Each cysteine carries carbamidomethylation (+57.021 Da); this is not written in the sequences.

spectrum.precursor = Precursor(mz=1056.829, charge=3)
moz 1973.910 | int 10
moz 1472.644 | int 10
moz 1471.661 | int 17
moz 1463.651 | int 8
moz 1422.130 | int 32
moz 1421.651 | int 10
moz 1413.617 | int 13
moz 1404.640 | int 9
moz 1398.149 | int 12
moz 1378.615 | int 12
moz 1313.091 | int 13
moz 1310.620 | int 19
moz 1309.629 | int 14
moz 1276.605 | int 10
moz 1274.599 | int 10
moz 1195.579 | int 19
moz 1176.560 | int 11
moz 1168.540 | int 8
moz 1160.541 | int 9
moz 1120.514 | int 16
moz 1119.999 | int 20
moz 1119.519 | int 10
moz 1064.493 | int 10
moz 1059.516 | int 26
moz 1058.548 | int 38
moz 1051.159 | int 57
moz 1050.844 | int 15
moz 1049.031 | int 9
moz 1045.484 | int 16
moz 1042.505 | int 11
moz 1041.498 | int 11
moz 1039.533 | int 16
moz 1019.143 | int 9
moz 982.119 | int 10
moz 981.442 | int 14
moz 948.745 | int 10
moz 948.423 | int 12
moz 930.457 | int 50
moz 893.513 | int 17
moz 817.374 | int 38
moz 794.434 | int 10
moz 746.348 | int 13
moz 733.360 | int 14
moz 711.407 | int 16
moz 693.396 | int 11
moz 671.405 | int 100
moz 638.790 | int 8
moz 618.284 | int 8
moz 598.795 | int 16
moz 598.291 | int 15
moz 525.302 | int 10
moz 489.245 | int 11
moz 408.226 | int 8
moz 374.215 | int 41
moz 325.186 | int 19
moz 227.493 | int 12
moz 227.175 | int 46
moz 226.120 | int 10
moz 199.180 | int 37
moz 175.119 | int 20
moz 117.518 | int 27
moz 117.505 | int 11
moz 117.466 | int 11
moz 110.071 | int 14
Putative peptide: LLVSMCQ[Deamidated]GNRDENQNVNHQLAQEDAQR (45%) or LLVSMCQGNRDEN[Deamidated]QNVNHQLAQEDAQR (15%) or LLVSMCQGNRDENQNVN[Deamidated]HQLAQEDAQR (15%) or LLVSMCQGN[Deamidated]RDENQNVNHQLAQEDAQR (10%)
Localization is not certain.
Neutral mass: 3167.465 Da
Fragment ions for the first candidate: 175.12 -> y1; 374.22 -> y3; 489.25 -> y4; 618.28 -> y5; 746.35 -> y6; 817.37 -> y7; 930.46 -> y8; 1195.58 -> y10; 598.29 -> y10²⁺; 1309.63 -> y11; 1168.54 -> y20²⁺; 1313.09 -> y22²⁺; 1378.62 -> y23²⁺; 1422.13 -> y24²⁺; 1471.66 -> y25²⁺; 981.44 -> y25³⁺; 227.18 -> b2; 1160.54 -> b10; 1404.64 -> b12; 1973.91 -> b17; 1120.00 -> b19²⁺; 1176.56 -> b20²⁺; 1398.15 -> b24²⁺; 1041.50 -> y9-NH3; 1413.62 -> y24-NH3²⁺; 199.18 -> a2; 1051.16 -> prec-NH3³⁺; 110.07 -> imm H; 598.80 -> y10²⁺ iso1; 1042.51 -> y9-NH3 iso1

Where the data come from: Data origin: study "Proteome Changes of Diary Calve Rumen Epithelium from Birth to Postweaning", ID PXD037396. Biological source: Bos taurus. Sample conditions: strain: Holstein; material: rumen epithelium. The enzyme used for digestion was trypsin. The measurements used Q Exactive HF as the mass spectrometer and HCD for fragmentation.